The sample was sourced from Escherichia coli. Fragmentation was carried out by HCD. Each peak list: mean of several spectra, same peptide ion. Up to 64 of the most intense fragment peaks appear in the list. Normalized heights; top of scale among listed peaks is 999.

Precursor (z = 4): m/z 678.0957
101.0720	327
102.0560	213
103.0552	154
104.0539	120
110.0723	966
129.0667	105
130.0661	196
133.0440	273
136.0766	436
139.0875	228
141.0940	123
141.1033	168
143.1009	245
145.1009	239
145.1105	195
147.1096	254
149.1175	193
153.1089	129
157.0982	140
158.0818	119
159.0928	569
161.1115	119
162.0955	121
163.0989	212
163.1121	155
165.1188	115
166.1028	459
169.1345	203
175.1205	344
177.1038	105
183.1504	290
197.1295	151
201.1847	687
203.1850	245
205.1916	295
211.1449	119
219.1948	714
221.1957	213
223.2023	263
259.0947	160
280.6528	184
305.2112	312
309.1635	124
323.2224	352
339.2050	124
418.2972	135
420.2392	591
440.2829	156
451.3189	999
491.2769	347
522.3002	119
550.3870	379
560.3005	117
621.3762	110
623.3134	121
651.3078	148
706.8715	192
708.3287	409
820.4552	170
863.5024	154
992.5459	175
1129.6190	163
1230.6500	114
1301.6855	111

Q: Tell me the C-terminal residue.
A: It is arginine (R).

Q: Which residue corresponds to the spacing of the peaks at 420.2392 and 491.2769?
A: The peaks are 71.0377 apart, matching alanine (A) with residue mass 71.0371.

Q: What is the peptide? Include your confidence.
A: [+304.2054]-DAC[+57.0215]GFTNPIQATHEEIVAIYR
Match probability: 99%
Alternatives: -

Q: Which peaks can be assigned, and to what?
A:
101.07	immonium Q
102.06	immonium E
110.07	immonium H
133.04	immonium C(cam)
136.08	immonium Y
175.12	y1
305.21	whole tag
339.21	int. PIQ
420.24	b1
491.28	b2
522.30	y4
621.38	y5
623.31	a3
651.31	b3
706.87	y12-NH3(2+)
708.33	b4
820.46	y14(2+)
863.50	y7
992.55	y8
1129.62	y9
1230.65	y10
1301.69	y11

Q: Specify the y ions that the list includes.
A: y1, y4, y5, y7, y8, y9, y10, y11 and y14.